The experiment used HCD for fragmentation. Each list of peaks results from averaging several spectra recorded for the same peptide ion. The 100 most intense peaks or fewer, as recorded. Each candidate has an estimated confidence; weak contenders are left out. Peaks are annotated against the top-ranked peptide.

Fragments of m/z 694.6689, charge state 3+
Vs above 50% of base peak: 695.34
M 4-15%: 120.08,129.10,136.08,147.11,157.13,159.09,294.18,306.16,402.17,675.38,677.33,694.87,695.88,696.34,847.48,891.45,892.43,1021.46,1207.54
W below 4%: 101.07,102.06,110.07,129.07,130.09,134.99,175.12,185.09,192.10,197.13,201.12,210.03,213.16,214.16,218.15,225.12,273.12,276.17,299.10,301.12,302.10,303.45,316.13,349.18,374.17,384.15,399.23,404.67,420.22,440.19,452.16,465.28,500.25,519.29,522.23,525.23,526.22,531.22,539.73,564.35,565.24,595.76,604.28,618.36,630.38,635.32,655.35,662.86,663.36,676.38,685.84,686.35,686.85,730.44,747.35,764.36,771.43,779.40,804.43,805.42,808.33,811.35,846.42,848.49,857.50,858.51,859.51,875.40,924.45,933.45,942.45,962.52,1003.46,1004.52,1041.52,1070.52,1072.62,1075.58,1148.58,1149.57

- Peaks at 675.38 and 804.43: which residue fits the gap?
  The gap comes to 129.05. The residue that fits is glutamate (E), residue mass 129.04.

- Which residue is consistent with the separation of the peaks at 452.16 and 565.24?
  With a residue mass of 113.08, leucine or isoleucine (L/I) matches the gap of 113.08.

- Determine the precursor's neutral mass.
  2080.985 Da, i.e. (m/z − 1.00728) × 3.

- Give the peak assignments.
  y1 = 175.12; y3 = 349.18; y4 = 420.22; y5 = 519.29; y6 = 618.36; y7 = 675.38; y8 = 804.43; y9 = 891.45; y11 = 1075.58; b4 = 452.16; b5 = 565.24; b7 = 808.33; y14-H2O^2+ = 686.35; imm(Q) = 101.07; imm(E) = 102.06; imm(Y) = 136.08; y7 iso1 = 676.38; y14-H2O^2+ iso1 = 686.85; y8 iso1 = 805.42

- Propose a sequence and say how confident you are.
  C(cam)YGAIQDAQALSEGVVASSR
Confidence in the match: 99%

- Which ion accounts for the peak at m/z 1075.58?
  m/z 1075.58 is assigned as y11, that is, the last 11 residues (ALSEGVVASSR), charge 1+.

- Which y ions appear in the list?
  y1, y3, y4, y5, y6, y7, y8, y9 and y11.

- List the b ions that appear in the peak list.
  b4, b5 and b7.